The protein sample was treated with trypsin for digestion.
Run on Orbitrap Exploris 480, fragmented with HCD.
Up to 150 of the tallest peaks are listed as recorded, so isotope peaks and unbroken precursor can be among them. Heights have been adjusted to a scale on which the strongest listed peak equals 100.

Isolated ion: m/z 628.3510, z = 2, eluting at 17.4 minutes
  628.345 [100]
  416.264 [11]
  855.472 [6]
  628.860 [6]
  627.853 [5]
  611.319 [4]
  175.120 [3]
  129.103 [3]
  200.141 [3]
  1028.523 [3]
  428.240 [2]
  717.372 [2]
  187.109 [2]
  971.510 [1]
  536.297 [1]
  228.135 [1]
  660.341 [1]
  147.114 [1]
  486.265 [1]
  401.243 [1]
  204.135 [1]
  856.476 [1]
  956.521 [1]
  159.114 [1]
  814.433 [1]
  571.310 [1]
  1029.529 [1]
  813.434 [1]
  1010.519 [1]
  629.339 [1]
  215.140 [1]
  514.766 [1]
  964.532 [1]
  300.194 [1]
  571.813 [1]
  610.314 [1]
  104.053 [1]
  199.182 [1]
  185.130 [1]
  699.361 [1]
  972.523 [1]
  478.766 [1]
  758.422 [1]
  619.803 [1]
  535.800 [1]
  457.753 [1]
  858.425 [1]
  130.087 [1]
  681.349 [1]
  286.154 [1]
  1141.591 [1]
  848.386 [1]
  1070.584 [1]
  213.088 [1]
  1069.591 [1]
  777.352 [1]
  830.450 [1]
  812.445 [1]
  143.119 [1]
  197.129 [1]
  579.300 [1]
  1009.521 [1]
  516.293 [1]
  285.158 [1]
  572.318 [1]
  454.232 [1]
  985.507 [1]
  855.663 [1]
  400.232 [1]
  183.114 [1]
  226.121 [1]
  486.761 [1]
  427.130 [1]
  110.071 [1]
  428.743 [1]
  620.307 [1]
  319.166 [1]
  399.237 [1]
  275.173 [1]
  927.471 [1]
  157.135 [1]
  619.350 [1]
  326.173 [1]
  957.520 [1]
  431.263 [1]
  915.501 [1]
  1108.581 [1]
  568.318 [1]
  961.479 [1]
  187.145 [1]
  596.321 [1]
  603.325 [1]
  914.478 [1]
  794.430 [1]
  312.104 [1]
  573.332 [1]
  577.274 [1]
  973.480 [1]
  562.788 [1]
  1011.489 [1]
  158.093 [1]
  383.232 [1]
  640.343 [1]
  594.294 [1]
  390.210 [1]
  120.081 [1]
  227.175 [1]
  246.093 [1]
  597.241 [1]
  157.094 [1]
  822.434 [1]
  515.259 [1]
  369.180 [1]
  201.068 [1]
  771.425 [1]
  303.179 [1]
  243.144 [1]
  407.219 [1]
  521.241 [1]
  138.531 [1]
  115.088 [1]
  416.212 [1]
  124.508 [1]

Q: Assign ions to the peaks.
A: y1 +K at 147.114; y5 at 431.263; y7 +AA at 573.332; y9 +GQ at 758.422; y10 +P at 855.472; y10^2+ at 428.240; y11 +T at 956.521; y11^2+ at 478.766; y12 +L at 1069.591; b2 +SV at 187.109; b3 +L at 300.194; b4 +T at 401.243; b12 at 1010.519; y1-H2O at 129.103; y1-NH3 at 130.087; b4-H2O at 383.232; a2 at 159.114; precursor-H2O^2+ at 619.350; int(GAV) at 228.135; int(GGAV) at 285.158; y10^2+ M+1 at 428.743; y10 M+1 at 856.476; y11 M+1 at 957.520

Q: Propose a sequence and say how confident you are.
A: SVLTPGQAAGGAVK (fairly high, 90%)

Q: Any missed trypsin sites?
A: There are none.